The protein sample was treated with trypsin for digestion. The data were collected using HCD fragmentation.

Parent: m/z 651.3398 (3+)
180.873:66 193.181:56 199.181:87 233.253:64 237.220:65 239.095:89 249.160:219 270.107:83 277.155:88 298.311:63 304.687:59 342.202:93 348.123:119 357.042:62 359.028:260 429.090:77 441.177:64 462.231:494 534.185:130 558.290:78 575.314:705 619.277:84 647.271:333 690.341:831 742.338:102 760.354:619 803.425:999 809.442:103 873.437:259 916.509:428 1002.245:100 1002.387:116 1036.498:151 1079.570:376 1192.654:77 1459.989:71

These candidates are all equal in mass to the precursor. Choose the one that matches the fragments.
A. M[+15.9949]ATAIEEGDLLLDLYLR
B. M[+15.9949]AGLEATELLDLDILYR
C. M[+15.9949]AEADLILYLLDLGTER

Best fit: C

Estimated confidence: secure
Peak annotations:
* 249.160 = internal LY-CO
* 277.155 = internal LY
* 342.202 = internal DLI
* 348.123 = b3
* 462.231 = y4
* 534.185 = b5
* 558.290 = y5-NH3
* 575.314 = y5
* 619.277 = a6
* 647.271 = b6
* 690.341 = y6
* 742.338 = b7-H2O
* 760.354 = b7
* 803.425 = y7
* 809.442 = b8-CH4SO
* 873.437 = b8
* 916.509 = y8
* 1036.498 = b9
* 1079.570 = y9
* 1192.654 = y10